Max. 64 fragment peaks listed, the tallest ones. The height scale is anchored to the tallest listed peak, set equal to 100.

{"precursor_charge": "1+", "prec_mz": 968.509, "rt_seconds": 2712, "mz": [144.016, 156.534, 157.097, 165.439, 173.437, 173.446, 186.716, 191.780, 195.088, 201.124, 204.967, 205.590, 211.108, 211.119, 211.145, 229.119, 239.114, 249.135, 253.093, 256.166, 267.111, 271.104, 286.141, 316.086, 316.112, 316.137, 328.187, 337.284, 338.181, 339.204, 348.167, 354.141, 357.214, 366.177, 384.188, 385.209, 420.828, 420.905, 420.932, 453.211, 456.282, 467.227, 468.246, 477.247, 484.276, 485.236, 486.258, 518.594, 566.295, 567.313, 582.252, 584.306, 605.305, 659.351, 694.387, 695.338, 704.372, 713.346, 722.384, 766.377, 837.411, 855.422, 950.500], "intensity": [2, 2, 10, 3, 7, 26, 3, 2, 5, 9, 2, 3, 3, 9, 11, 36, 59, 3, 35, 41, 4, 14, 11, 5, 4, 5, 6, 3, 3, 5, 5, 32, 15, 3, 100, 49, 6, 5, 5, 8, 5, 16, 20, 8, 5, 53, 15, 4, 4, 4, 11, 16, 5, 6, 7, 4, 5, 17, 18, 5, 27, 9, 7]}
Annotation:
384.188 → y3
485.236 → y4
584.306 → y5
713.346 → y6
157.097 → b2
256.166 → b3
385.209 → b4
484.276 → b5
722.384 → b7
837.411 → b8
229.119 → y2-H2O
366.177 → y3-H2O
467.227 → y4-H2O
566.295 → y5-H2O
695.338 → y6-H2O
567.313 → b6-H2O
704.372 → b7-H2O
357.214 → a4
456.282 → a5
694.387 → a7
950.500 → precursor-H2O
201.124 → VT internal
211.119 → TH-CO internal
239.114 → TH internal
253.093 → HD internal
328.187 → VVE internal
338.181 → VTH internal
354.141 → THD internal
453.211 → VTHD internal
ID: GVVEVTHDL 99%
Modified residues: none
Formula: C42H69N11O15
Theoretical neutral mass: 967.4975 Da
Bonds covered: 7 of 8
Species: Homo sapiens
Neutral mass: 967.502 Da

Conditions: The sample was obtained from Homo sapiens. The workflow contained no protease digestion step. Source instrument: Orbitrap Fusion.